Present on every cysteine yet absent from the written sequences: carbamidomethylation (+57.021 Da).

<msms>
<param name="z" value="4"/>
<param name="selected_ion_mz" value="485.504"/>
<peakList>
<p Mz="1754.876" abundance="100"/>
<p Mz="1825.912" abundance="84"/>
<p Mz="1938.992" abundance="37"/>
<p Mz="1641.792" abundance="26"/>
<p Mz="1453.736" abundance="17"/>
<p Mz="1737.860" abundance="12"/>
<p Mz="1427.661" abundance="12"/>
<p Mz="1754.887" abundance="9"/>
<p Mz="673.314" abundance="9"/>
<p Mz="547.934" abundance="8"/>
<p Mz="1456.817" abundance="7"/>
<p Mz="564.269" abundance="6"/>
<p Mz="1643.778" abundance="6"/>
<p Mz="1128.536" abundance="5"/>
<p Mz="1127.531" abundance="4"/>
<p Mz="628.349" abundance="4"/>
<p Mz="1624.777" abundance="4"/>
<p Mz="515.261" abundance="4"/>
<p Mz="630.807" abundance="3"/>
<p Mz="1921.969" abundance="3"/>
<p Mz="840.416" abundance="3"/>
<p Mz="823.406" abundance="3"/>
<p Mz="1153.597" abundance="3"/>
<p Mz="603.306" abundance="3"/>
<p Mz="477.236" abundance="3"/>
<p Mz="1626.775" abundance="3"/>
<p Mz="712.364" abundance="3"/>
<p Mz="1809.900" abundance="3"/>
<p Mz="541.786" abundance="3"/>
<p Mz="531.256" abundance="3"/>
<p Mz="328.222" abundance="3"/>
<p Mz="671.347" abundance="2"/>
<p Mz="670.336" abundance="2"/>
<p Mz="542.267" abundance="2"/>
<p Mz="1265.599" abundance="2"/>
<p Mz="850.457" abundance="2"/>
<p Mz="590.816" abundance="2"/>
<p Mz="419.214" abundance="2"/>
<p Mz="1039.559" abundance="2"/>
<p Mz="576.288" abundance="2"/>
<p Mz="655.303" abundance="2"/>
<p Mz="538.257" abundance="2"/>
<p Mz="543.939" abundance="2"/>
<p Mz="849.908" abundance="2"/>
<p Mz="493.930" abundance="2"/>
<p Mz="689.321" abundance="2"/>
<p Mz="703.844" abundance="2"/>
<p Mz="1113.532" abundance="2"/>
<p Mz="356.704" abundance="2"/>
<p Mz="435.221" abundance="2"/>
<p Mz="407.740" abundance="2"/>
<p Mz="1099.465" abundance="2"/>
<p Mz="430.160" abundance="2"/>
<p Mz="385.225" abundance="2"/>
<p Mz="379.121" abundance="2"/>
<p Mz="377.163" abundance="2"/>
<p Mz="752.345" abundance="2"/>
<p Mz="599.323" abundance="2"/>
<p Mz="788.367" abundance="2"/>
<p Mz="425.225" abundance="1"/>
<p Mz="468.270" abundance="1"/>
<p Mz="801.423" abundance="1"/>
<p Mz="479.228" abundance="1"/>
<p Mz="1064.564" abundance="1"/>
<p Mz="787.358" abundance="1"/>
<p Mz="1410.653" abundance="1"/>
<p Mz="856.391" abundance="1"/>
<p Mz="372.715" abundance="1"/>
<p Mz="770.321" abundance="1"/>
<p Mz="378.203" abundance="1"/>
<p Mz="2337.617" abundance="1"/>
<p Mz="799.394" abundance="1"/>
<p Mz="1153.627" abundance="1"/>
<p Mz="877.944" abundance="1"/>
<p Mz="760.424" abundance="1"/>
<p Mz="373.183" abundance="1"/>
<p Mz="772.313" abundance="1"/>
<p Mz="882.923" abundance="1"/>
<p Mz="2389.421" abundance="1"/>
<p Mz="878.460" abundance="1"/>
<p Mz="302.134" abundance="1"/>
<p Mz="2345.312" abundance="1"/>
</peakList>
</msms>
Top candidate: LALK[+86.0368]YHPDKNPNEGEK
Assignment confidence: uncertain, 40%
Labelled peaks: 1754.876 = y14 | 1825.912 = y15 | 1938.992 = parent | 1641.792 = y13 | 1737.860 = y14-NH3 | 1427.661 = y12 | 673.314 = y6 | 547.934 = y13^3+ | 564.269 = y10^2+ | 1128.536 = y10 iso1 | 1127.531 = y10 | 628.349 = LK[+86.0368]YH internal | 1624.777 = y13-NH3 | 515.261 = K[+86.0368]YH internal | 328.222 = LK[+86.0368] internal | 655.303 = y6-H2O | 430.160 = NEGE internal | 787.358 = y7 | 378.203 = K[+86.0368]Y internal | 877.944 = y14^2+

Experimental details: This one is from Mus musculus. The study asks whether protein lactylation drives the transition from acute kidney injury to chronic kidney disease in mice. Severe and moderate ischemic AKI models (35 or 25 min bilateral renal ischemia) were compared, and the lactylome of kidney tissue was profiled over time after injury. Conditions of this sample: material: kidney. The enzyme used for digestion was trypsin. Data acquired on timsTOF Pro. The peak lists were processed by MaxQuant, which moves fragments of known charge to their 1+ m/z.